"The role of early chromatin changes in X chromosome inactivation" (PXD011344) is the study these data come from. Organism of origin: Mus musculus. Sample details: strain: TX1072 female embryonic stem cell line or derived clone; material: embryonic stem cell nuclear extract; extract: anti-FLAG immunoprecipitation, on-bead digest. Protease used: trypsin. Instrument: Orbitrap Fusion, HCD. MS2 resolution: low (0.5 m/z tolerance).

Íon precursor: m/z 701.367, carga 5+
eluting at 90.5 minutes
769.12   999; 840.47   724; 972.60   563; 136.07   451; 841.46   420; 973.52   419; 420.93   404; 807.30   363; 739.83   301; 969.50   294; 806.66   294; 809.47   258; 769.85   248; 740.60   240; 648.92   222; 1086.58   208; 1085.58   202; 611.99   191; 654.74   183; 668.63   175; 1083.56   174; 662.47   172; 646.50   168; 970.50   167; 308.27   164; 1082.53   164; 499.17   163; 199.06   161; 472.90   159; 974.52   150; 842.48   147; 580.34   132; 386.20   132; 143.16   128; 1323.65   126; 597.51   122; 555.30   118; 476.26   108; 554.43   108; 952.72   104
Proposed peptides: unassigned